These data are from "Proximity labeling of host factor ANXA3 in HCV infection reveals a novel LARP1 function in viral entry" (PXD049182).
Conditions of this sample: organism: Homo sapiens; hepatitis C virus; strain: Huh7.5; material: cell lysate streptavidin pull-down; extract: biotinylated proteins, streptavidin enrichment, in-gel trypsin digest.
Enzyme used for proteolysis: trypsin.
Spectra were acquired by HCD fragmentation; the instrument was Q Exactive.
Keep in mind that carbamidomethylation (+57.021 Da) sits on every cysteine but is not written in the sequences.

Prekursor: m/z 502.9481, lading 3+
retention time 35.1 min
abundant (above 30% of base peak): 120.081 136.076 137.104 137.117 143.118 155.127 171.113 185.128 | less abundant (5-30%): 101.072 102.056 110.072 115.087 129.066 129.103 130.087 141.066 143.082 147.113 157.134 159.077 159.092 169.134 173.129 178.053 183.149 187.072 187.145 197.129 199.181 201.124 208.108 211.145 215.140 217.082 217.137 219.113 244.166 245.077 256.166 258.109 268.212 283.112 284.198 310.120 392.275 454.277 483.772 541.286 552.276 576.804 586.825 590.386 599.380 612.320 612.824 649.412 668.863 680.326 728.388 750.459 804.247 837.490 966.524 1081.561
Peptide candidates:
* GILAADESTGSIAK(+8.01)R(+10.01) (99%)
Modifications: a heavy SILAC label on K14 and a heavy SILAC label on R15
Formula: C50[13C]12H109N13[15N]6O23
Error: +3.7 ppm
Intensity explained: 37%
Backbone bonds with an ion: 10 of 14
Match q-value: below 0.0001
Assigned peaks:
E immonium 102.056
a2 143.118
b2 171.113
y1 185.128
internal LAA 256.166
internal AAD 258.109
b3 284.198
y3 392.275
y9^2+ 483.772
y10^2+ 541.286
y11^2+ 576.804
y12^2+ 612.320
y12^2+ 13C 612.824
y6 649.412
y13^2+ 668.863
y7 750.459
y8 837.490
y10 1081.561